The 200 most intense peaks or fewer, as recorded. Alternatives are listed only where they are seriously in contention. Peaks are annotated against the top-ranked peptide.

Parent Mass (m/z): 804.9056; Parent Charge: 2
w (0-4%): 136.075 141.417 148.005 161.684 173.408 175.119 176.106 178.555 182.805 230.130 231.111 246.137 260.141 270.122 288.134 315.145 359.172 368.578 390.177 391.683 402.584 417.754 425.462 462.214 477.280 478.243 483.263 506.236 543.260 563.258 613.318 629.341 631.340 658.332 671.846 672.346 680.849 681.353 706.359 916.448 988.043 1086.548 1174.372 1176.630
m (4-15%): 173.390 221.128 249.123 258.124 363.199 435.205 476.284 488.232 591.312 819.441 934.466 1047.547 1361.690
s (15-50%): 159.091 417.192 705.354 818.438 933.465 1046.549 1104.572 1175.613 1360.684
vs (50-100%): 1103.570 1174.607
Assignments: 175.12 y1 +R, 363.20 y3 +ST, 476.28 y4 +I, 591.31 y5 +D, 705.35 y6 +N, 818.44 y7 +L, 933.47 y8 +D, 1046.55 y9 +L, 1103.57 y10 +G, 1174.61 y11 +A, 1360.68 y12 +W, 680.85 y12++, 249.12 b2 +FT, 435.21 b3 +W, 506.24 b4 +A, 563.26 b5 +G, 1086.55 y10-NH3, 671.85 y12-H2O++, 231.11 b2-H2O, 417.19 b3-H2O, 488.23 b4-H2O, 658.33 b6-H2O, 221.13 a2, 478.24 a4, 230.13 internal WA-CO, 258.12 internal WA, 260.14 internal TW-CO, 270.12 internal TW-H2O, 288.13 internal TW, 315.15 internal WAG, 359.17 internal TWA, 159.09 W immonium, 672.35 y12-H2O++ M+1, 681.35 y12++ M+1, 706.36 y6 M+1, 819.44 y7 M+1, 934.47 y8 M+1, 1047.55 y9 M+1, 1104.57 y10 M+1, 1175.61 y11 M+1, 1361.69 y12 M+1
Top hit: FTWAGLDLNDISTR, 99%
Molecular formula: C72H109N19O23; Monoisotopic mass: 1607.7944 Da; Precursor mass error: +1.4 ppm; Share of listed intensity explained: 90%; Taxon: Ferrimicrobium acidiphilum; Precursor neutral mass: 1607.797 Da; Order not fixed by the main ion series: F1-T2, S12-T13

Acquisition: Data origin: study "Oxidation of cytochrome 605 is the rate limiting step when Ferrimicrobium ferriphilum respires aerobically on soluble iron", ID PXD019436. Organism: Ferrimicrobium acidiphilum DSM 19497. The sample: run type: fraction series; strain: DSM 19497; material: cells; fraction: basic reverse phase fraction 02. Cleaved with trypsin. Fragmentation was carried out by HCD, with Orbitrap Fusion as the instrument.